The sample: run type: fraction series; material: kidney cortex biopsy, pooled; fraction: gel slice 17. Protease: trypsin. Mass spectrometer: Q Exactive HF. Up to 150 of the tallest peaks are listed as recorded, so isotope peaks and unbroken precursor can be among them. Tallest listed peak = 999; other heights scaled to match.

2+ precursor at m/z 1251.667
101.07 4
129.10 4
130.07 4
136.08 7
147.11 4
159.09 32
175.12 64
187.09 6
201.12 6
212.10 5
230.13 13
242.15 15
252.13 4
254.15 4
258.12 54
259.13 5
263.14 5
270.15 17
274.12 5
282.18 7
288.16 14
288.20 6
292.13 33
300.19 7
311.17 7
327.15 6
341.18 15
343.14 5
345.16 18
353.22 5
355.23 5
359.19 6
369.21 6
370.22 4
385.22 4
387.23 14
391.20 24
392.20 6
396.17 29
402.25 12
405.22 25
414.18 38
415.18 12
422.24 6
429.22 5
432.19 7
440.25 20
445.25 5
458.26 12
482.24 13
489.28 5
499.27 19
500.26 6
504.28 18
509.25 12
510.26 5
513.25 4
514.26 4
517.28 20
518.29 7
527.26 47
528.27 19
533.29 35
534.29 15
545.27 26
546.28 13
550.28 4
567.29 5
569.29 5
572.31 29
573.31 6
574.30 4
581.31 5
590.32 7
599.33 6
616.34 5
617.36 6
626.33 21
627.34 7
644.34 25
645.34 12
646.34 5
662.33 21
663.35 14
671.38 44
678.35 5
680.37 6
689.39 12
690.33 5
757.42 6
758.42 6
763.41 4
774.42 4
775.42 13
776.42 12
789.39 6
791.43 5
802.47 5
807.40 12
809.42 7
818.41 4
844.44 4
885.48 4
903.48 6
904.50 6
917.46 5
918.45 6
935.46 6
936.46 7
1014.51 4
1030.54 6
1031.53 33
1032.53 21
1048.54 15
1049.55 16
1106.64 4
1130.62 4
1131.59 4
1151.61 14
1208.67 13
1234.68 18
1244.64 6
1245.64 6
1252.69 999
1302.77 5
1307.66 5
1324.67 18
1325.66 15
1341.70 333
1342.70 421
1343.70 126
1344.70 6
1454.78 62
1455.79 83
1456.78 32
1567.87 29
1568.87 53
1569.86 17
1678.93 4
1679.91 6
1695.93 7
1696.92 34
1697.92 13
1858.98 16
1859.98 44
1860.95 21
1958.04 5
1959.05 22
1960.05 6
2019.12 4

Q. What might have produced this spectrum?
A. AWSSIVYQLIPNVQQLEMNLR
Confidence: 0.99

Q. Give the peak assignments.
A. imm(Q) (101.07); imm(Y) (136.08); imm(W) (159.09); y1 (175.12); int(SI) (201.12); int(PN) (212.10); a2 (230.13); b2 (258.12); b2 13C (259.13); int(VY) (263.14); int(SSI-H2O) (270.15); int(WS) (274.12); int(SIV-H2O) (282.18); int(SSI) (288.16); y2 (288.20); int(YQ) (292.13); int(SIV) (300.19); int(PNV) (311.17); b3-H2O (327.15); b3 (345.16); y3-NH3 (385.22); int(SSIV) (387.23); int(VYQ) (391.20); y3 (402.25); int(YQL) (405.22); b4-H2O (414.18); b4-H2O 13C (415.18); b4 (432.19); int(IVYQ) (504.28); a5 (517.28); b5-H2O (527.26); y4 (533.29); y4 13C (534.29); b5 (545.27); b5 13C (546.28); int(PNVQQ) (567.29); a6 (616.34); b6-H2O (626.33); b6 (644.34); b6 13C (645.34); b6 13C2 (646.34); y5 (662.33); int(PNVQQL) (680.37); y6 (775.42); y6 13C (776.42); b7-H2O (789.39); b7 (807.40); y7 (903.48); b8-H2O (917.46); b8-NH3 (918.45); b8 (935.46); b8 13C (936.46); y8-NH3 (1014.51); b9-H2O (1030.54); y8 (1031.53); y8 13C (1032.53); b9 (1048.54); b9 13C (1049.55); y9 (1130.62); y10 (1244.64); y10 13C (1245.64); y11-NH3 (1324.67); y11 (1341.70); y11 13C (1342.70); y11 13C2 (1343.70); y11 13C3 (1344.70); y12 (1454.78); y12 13C (1455.79); y12 13C2 (1456.78); y13 (1567.87); y13 13C (1568.87); y14 (1695.93); y15 (1858.98); y16 (1958.04)
Likely interfering peptide: GAILNISSGSGMLPVPLLTIYSATK [z=2] - y1 (147.11); b3 (242.15); b4 (355.23); y5 (569.29); y10 (1106.64); y12 (1302.77)